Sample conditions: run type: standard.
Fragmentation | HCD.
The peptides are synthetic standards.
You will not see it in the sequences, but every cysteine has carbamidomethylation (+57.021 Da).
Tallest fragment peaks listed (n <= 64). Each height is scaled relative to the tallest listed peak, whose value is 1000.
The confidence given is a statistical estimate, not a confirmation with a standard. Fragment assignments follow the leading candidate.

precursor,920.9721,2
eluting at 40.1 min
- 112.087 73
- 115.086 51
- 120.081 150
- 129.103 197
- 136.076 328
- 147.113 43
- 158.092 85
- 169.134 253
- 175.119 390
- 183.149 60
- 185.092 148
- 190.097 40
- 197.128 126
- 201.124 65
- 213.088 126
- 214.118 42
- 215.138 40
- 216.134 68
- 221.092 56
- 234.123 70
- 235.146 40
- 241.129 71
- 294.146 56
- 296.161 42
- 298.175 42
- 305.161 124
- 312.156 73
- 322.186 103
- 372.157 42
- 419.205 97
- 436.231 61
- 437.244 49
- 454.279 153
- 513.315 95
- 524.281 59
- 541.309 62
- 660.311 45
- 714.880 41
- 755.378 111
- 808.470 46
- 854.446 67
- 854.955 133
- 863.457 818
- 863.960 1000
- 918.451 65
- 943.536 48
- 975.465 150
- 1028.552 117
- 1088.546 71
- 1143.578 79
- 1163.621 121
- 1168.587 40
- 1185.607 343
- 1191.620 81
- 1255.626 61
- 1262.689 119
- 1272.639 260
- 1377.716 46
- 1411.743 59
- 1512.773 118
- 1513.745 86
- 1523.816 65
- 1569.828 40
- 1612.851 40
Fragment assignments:
ion	m/z
y1	175.119
y2	322.186
y3	436.231
y6	755.378
y7	918.451
y8	975.465
y9	1088.546
y10	1185.607
y11	1272.639
y12²⁺	714.880
y15²⁺	863.457
b2	213.088
b3	312.156
b11	1143.578
y1-NH3	158.092
y2-NH3	305.161
y3-NH3	419.205
y10-NH3	1168.587
y11-NH3	1255.626
y13-NH3	1512.773
y15-H2O²⁺	854.446
y15-NH3²⁺	854.955
b3-H2O	294.146
a2	185.092
int. PV-CO	169.134
int. PV	197.128
int. VT	201.124
int. VN	214.118
int. GY	221.092
int. PVT	298.175
int. PVTR	454.279
int. PVTRS	541.309
R-NH3 immonium	112.087
F immonium	120.081
Y immonium	136.076
y15²⁺ isotope	863.960
Proposed sequence: DPVTRSPLGYGYVNFR
How sure: near certain
Mods: none; Chemical formula: C84H125N23O24; Calculated monoisotopic mass: 1839.9268 Da; Precursor mass error: +1.6 ppm; Explained intensity: 76%; Bond coverage: 14 of 15; Precursor neutral mass: 1839.930 Da; Stretches of unproven order: Y12-V13